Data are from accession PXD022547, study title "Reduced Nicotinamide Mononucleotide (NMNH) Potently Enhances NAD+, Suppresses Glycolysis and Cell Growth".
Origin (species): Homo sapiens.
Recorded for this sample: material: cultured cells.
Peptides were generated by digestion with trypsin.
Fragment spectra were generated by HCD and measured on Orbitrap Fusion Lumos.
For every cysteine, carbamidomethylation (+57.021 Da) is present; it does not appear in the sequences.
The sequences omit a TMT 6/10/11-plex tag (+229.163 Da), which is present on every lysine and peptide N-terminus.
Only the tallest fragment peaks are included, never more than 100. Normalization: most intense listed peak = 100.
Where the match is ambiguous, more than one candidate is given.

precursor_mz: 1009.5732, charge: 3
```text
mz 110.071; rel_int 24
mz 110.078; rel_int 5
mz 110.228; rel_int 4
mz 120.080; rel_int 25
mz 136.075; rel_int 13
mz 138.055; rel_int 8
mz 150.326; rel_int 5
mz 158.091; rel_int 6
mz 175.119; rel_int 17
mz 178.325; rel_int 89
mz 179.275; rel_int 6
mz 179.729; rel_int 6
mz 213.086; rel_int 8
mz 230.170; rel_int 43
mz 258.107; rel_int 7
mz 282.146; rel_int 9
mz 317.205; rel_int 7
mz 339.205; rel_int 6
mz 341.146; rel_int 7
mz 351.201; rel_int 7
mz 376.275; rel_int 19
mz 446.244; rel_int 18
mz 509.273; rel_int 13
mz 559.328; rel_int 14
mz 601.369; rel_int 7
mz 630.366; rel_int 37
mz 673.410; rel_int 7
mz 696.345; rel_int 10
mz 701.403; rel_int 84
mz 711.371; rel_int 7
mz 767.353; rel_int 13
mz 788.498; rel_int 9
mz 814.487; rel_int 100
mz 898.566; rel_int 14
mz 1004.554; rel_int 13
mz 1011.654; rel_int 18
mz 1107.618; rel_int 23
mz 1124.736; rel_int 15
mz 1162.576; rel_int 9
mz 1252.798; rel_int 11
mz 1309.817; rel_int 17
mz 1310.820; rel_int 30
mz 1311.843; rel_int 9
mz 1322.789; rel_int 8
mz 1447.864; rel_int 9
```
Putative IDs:
1. SELAALPPSVQEEHGQLLALLAELLR: 99%
Molecular formula: C133[13C]4H229N34[15N]O41 | Monoisotopic mass: 3025.7015 Da | Precursor mass error: -1.2 ppm | Explained intensity: 57% | Bond coverage: 13 of 25 | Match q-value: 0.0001 | Protein's organism: Homo sapiens
Peak annotations: 110.07 imm. H; 158.09 y1-NH3+; 175.12 y1+; 230.17 whole tag; 258.11 internal QE; 282.15 internal PPS; 317.21 b1+; 446.24 b2+; 509.27 internal PPSVQ; 559.33 b3+; 601.37 y5+; 630.37 b4+; 673.41 a5+; 701.40 b5+; 814.49 b6+; 898.57 y8+; 1011.65 y9+; 1124.74 y10+; 1252.80 y11+; 1309.82 y12+